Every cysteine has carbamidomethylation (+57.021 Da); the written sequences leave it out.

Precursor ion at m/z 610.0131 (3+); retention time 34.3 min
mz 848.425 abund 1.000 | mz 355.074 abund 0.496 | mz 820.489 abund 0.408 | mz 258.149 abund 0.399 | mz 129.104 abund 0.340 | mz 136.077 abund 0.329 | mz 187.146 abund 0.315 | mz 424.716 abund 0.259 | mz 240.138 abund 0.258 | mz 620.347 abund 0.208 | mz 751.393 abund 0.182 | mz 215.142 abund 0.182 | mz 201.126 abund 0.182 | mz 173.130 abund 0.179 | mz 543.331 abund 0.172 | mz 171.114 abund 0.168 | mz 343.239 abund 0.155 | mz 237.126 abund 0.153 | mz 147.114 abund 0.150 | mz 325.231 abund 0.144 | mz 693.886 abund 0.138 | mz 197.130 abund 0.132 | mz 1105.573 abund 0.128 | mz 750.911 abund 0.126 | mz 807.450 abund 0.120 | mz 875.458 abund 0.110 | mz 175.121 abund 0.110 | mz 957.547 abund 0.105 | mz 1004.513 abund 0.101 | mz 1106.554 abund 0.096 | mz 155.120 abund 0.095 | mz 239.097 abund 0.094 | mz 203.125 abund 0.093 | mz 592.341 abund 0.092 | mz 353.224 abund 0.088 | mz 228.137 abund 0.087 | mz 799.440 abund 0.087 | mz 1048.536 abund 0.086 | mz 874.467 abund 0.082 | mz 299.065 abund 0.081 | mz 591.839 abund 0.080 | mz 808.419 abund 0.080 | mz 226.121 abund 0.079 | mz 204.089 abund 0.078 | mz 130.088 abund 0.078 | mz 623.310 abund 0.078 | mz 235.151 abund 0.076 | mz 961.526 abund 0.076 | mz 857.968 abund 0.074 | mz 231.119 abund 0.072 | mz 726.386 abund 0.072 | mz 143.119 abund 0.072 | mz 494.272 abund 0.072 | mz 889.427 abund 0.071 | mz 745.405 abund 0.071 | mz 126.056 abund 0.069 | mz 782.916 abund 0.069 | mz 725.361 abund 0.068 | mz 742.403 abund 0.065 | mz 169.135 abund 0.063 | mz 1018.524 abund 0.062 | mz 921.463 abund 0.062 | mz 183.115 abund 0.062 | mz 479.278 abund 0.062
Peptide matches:
- ITLNFGPQHPAAHGVLR (almost certain)
Modifications: none
Elemental formula: C83H130N26O21
Monoisotopic mass: 1826.9904 Da
Explained intensity: 28%
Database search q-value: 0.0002
Taxon: Homo sapiens
Measured neutral mass: 1827.017 Da
Peptide ends: one end was not made by the enzyme
Order not fixed by the main ion series: P7-Q8, A11-L16
Matched peaks: 175.12 -> y1, 820.49 -> y8, 957.55 -> y9, 479.28 -> y9(2+), 591.84 -> y11(2+), 620.35 -> y12(2+), 693.89 -> y13(2+), 750.91 -> y14(2+), 807.45 -> y15(2+), 857.97 -> y16(2+), 215.14 -> b2, 1105.57 -> b10, 742.40 -> y14-NH3(2+), 197.13 -> b2-H2O, 726.39 -> b7-NH3, 187.15 -> a2, 240.14 -> internal-PAA, 592.34 -> y11(2+) M+1

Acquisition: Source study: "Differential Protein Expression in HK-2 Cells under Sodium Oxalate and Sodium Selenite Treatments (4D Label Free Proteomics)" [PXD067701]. Organism: Homo sapiens. Human proximal tubular HK-2 cells were exposed to sodium oxalate (with sodium selenite also studied) to investigate oxalate-induced injury and ferroptosis by label-free proteomics. These runs hold untreated HK-2 cells and sodium oxalate-treated cells, three replicates each. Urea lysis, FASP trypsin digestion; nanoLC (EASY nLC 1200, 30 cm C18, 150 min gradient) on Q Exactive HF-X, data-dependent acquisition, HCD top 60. The sample: strain: HK-2; material: cells. Proteins were digested with trypsin. Fragmentation: HCD.